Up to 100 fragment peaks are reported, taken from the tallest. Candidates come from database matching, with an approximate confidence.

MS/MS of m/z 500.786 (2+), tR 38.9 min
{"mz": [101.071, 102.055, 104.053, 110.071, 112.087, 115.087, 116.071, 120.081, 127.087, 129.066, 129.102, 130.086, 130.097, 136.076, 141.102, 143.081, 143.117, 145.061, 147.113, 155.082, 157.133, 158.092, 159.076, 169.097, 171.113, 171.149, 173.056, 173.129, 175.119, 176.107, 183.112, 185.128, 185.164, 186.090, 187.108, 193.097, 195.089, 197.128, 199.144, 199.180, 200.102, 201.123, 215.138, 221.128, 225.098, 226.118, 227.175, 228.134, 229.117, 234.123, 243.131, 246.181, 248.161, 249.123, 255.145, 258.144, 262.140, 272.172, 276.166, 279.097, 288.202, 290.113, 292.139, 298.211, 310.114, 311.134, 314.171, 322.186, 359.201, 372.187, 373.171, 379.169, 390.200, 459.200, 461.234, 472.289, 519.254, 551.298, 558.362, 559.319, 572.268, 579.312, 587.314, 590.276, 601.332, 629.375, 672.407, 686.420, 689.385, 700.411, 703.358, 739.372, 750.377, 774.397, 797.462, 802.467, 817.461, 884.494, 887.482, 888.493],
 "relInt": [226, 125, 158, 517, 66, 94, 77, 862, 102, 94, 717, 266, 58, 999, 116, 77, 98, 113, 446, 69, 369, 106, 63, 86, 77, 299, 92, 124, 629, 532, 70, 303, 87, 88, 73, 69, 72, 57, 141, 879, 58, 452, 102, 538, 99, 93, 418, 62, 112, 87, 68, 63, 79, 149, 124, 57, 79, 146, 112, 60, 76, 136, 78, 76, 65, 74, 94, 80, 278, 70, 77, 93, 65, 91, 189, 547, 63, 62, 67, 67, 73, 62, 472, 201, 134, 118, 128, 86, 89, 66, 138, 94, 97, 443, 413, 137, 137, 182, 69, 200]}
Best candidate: LLAIEAQDK
Est. probability: 99%
Modified residues: none
Calculated mass: 999.5601 Da
Share of listed intensity explained: 25%
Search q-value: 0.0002
Precursor neutral mass: 999.557 Da
Order not fixed by the main ion series: none
Peak labels: 101.071 immonium Q, 102.055 immonium E, 129.102 y1-H2O, 130.086 y1-NH3, 147.113 y1, 199.180 a2, 227.175 b2, 262.140 y2, 298.211 b3, 372.187 y3-H2O, 373.171 y3-NH3, 390.200 y3, 461.234 y4, 572.268 y5-H2O, 590.276 y5, 703.358 y6, 774.397 y7, 887.482 y8

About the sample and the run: Sample origin: Drosophila melanogaster. The digestion used trypsin. These are HCD spectra acquired on Q Exactive.